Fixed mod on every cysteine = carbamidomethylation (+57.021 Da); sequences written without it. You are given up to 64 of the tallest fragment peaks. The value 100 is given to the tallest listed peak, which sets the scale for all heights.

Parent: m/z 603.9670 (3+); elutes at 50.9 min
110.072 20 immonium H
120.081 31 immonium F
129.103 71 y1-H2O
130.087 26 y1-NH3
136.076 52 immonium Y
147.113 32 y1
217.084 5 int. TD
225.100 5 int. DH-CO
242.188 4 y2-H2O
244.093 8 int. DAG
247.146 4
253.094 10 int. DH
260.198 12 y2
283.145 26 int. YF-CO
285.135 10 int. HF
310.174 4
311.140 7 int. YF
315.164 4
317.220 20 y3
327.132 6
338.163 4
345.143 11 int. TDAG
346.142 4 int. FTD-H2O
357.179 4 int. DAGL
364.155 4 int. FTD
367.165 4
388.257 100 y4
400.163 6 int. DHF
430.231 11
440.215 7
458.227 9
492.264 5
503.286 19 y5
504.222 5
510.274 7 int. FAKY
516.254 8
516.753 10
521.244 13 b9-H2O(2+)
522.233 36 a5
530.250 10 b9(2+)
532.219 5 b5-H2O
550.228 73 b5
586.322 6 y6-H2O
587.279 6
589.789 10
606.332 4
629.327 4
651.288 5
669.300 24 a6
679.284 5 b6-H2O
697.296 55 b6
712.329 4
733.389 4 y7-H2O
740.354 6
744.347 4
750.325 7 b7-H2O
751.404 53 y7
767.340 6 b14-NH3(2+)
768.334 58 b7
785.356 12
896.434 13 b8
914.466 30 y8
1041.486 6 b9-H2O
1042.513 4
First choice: [Gln->pyro-Glu]-QSVDHFAKYFTDAGLK
Conf.: 99%
Theoretical neutral mass: 1808.8733 Da | Error: +3.2 ppm | Intensity explained: 87% | Source protein: eIF5-mimic protein 1 (BZW2, Q9Y6E2) | Protein positions: 225-240 | Measured neutral mass: 1808.879 Da

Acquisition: Sample species: Homo sapiens. The enzyme used for digestion was trypsin. How were the ions fragmented? By HCD.